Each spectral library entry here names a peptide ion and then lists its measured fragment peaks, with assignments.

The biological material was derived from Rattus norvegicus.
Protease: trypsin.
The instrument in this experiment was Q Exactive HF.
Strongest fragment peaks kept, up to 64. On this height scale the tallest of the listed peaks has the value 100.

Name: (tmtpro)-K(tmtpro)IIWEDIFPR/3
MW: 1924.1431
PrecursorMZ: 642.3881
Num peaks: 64
120.08 9 imm. F
140.08 2
159.09 2 imm. W
175.12 6 y1
230.17 5
232.18 2
233.18 3
255.15 13 y2-NH3
272.17 9 y2
305.21 3 intact tag
402.21 3 y3-NH3
418.30 2
419.24 4 y3
431.16 2 WED internal
451.32 3
532.32 43 y4
577.38 3
581.39 2
647.35 10 y5
662.47 2
690.46 2
692.47 2
694.48 2
709.52 2 a1
737.52 9 b1
776.39 4 y6
803.55 4
806.56 3
822.61 3 a2
850.60 7 b2
935.69 2 a3
962.47 14 y7
963.68 9 b3
1075.56 11 y8
1122.68 2
1149.76 4 b4
1188.64 14 y9
1233.70 20
1278.80 3 b5
1393.83 37 b6
1460.81 3
1478.92 2 a7
1506.92 7 b7
1532.84 6
1538.86 5
1585.85 5
1592.87 6
1604.88 53
1610.90 62
1620.94 3
1632.88 8
1636.89 2
1638.89 8
1642.89 2
1692.97 6
1696.99 4
1736.99 2
1746.98 3
1751.00 4
1765.01 66
1768.02 100
1793.01 2
1796.02 8
1925.15 60 precursor
Probability: 0.99

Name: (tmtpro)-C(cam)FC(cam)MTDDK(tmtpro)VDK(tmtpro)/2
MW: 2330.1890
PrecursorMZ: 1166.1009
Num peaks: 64
110.07 2
175.12 3
230.17 9
232.18 3
233.18 7
305.21 9 intact tag
323.22 6
388.29 4
437.25 2 a1
451.32 16 y1
465.24 8 b1
566.35 6 y2
584.32 2 a2
612.31 4 b2
647.40 2 y3-H2O
665.42 4 y3
744.35 3 a3
772.34 6 b3
903.38 4 b4
937.58 2
941.60 3
1004.43 3 b5
1051.60 3
1055.62 4
1097.72 18 y4
1119.46 11 b6
1170.66 3
1212.74 13 y5
1234.49 14 b7
1241.70 10
1327.77 4 y6
1356.73 3
1428.82 5 y7
1542.79 9
1559.86 4 y8
1589.99 3
1608.73 3
1655.87 11
1666.79 7 b8
1723.76 6
1754.94 5
1765.86 6 b9
1866.95 3 y10
1880.88 16 b10
1892.00 10
1991.07 2
2026.99 4
2099.02 3
2102.03 3
2153.03 4
2156.05 3
2170.05 17
2174.06 22
2181.39 2
2225.18 5
2240.18 3
2275.37 3
2313.18 6
2331.19 100 precursor
2436.51 7
2510.48 2
2612.55 2
2642.62 2
2670.62 3
Probability: 0.99

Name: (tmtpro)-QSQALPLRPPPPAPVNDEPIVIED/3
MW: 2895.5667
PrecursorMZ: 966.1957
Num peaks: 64
138.05 2
169.13 2
183.15 13 LP-CO internal
185.16 4 IV-CO internal
211.14 11 LP internal
213.16 3 IV internal
215.14 4 IE-CO internal
230.08 2 ND internal
243.13 7 IE internal
245.08 12 y2-H2O
263.09 4 y2
310.21 8 PIV internal
311.17 2 PVN internal
323.22 2
342.13 2 DEP internal
359.12 2 NDE internal
376.17 3 y3
426.20 7 PVND internal
433.27 5 b1
520.30 2 b2
527.25 2
538.21 2
555.24 5 PVNDE internal
630.35 2 b3-H2O
648.36 6 b3
652.29 2 PVNDEP internal
685.38 3 y6
719.40 20 b4
804.49 2 a5
826.49 4
832.48 21 b5
885.45 3
1014.49 4
1022.62 2
1170.73 3 a8
1181.70 2 b8-NH3
1198.72 27 b8
1251.68 5
1352.73 2
1377.74 2
1380.73 8
1392.83 2 b10
1489.88 4 b11
1586.93 3 b12
1629.98 15 a13
1657.97 100 b13
1755.02 3 b14
1826.09 6 a15
1854.09 24 b15
1968.13 13 b16
1985.16 2
2055.08 2
2065.14 2 b17-H2O
2083.16 36 b17
2167.19 2
2184.21 15 a18
2194.18 7 b18-H2O
2212.20 91 b18
2309.26 9 b19
2394.34 5 a20
2405.32 2 b20-NH3
2422.34 15 b20
2503.36 3
2521.41 5 b21
Probability: 0.99